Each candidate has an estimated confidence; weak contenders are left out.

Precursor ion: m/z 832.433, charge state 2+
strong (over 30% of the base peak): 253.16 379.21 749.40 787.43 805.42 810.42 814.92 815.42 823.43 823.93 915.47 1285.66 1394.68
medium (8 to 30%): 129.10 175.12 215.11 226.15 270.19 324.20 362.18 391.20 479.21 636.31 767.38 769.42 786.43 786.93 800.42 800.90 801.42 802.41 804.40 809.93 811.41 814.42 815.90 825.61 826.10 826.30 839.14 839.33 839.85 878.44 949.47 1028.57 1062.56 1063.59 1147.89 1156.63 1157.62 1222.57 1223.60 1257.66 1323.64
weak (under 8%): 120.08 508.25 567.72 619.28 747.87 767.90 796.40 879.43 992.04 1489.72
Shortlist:
1. LRATC[Carbamidomethyl]LAELQEFGR: 0.99
Mods: carbamidomethylation on C5
Share of listed intensity explained: 55%
Residues the ladder does not order: L1-R2, F12-G13
Fragment ions: 175.12 y1+, 379.21 y3+, 508.25 y4+, 636.31 y5+, 749.40 y6+, 878.44 y7+, 949.47 y8+, 1062.56 y9+, 1222.57 y10+, 1323.64 y11+, 1394.68 y12+, 270.19 b2+, 786.43 b7+, 915.47 b8+, 1028.57 b9+, 1156.63 b10+, 1285.66 b11+, 1489.72 b13+, 215.11 y2-NH3+, 362.18 y3-NH3+, 619.28 y5-NH3+, 767.38 y13-NH3++, 253.16 b2-NH3+, 324.20 b3-NH3+, 769.42 b7-NH3+, 1257.66 a11+, 823.43 p-H2O++, 823.93 p-NH3++, 120.08 imm(F)

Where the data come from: Sample details: run type: standard. The method of fragmentation was HCD. Source: synthetic peptides.